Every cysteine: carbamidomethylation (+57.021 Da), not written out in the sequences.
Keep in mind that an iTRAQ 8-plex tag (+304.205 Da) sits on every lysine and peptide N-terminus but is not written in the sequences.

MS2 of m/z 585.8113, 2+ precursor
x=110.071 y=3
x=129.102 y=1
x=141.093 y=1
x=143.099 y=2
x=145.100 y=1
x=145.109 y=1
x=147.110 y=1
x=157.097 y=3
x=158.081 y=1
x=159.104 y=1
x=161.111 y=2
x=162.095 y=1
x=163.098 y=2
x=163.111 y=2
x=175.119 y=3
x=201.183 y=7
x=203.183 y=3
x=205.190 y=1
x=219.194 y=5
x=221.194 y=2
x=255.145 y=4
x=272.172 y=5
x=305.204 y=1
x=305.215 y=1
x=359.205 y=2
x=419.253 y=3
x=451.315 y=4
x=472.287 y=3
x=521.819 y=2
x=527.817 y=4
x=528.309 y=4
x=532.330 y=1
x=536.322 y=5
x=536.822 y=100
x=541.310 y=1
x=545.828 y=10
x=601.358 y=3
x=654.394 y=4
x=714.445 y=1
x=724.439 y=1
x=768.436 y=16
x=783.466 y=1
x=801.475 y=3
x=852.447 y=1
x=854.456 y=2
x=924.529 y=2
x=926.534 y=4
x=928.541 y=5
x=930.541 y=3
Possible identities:
#1 NLS(ph)ISPR [0.98]
Mods: phosphorylation on S3 | Monoisotopic mass: 1169.6112 Da | Error: -2.7 ppm | Explained intensity: 56% | Bonds covered: 6 of 6 | Measured neutral mass: 1169.608 Da | Order not fixed by the main ion series: none
Interpreted peaks:
175.12 y1
255.15 y2-17
272.17 y2
305.22 tag ion
359.21 y3
419.25 b1
472.29 y4
532.33 b2
536.82 p-98^2
541.31 y5-98
601.36 b3-98
654.39 y6-98
714.45 b4-98
801.48 b5-98

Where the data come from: Source organism: Phaeodactylum tricornutum. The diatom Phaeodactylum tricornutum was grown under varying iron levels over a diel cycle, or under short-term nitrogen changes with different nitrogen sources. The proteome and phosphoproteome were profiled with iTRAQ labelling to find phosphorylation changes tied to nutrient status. Conditions of this sample: material: cells; fraction: fraction 2. Tandem mass spectra were obtained on LTQ Orbitrap Velos.